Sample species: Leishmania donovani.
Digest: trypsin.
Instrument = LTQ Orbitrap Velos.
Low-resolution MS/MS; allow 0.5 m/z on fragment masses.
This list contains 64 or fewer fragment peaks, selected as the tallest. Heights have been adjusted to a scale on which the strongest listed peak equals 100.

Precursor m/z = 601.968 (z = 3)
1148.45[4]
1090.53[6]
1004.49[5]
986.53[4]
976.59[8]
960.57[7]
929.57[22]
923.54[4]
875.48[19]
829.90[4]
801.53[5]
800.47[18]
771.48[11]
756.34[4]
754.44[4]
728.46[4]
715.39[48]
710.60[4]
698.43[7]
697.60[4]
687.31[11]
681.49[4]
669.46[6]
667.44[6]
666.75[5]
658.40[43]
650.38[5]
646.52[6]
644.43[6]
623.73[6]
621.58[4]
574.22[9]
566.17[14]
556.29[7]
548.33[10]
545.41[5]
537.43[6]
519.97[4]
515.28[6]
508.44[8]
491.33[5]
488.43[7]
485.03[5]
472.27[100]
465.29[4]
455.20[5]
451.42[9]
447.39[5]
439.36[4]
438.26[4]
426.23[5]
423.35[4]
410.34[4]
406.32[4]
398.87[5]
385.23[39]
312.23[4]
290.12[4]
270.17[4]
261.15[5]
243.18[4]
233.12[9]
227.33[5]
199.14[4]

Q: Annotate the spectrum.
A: {"y2-H2O": 270.17, "y3": 385.23, "y7²⁺": 438.26, "b8²⁺": 465.29, "y4": 472.27, "b9²⁺": 545.41, "b5-H2O": 556.29, "b5": 574.22, "y5": 658.40, "b6": 687.31, "y6": 715.39, "b7": 800.47, "b7 isotope": 801.53, "y7": 875.48, "b8": 929.57, "y8": 1004.49}

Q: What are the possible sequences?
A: STHFTLLEC[+57.0215]GWSPLR (confidence 99%)

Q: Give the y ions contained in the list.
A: y3, y4, y5, y6, y7 and y8.

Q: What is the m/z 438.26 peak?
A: m/z 438.26 corresponds to y7²⁺, i.e. the last 7 residues (CGWSPLR), charge 2+.

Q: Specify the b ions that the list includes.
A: b5, b6, b7, b8 and b9.

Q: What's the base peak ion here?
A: The peak at m/z 472.27 is y4: the last 4 residues (SPLR), charge 1+.